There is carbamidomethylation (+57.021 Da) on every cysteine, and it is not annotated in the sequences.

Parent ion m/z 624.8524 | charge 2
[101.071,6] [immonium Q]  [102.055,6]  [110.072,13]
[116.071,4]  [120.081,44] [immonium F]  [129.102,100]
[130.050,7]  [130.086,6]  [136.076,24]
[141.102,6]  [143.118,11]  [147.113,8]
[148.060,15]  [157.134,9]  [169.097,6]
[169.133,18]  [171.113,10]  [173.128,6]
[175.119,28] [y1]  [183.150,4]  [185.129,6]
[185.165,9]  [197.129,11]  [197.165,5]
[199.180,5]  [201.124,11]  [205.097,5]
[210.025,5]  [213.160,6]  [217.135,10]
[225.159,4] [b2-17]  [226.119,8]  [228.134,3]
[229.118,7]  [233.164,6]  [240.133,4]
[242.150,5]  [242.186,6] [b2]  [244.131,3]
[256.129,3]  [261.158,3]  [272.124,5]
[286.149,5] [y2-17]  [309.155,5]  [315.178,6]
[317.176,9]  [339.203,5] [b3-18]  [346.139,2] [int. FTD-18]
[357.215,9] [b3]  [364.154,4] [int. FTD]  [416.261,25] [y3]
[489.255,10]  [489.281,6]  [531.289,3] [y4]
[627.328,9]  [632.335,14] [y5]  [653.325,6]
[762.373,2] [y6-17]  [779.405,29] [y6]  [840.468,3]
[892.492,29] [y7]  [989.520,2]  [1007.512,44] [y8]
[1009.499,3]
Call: LKDLFTDLQR - 0.99
PTMs: none
Elemental formula: C56H93N15O17
Precursor error: +2.3 ppm
Matched intensity: 38%
Bonds covered: 7 of 9
Organism: Mus musculus
Residues the ladder does not order: L1-K2, L8-Q9

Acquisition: Sample species: Mus musculus. The study asks whether obesity and type 2 diabetes-like metabolic conditions increase glycation, glycoxidation and carbonylation of proteins in antigen presenting cells. Dendritic cells were isolated from leptin-deficient Ob/Ob mice and age-matched C57BL/6 controls in biological triplicates, and label-free bottom-up proteomics mapped redox-mediated post-translational modifications. Proteins were cut into peptides with trypsin. Acquisition was done on Q Exactive HF.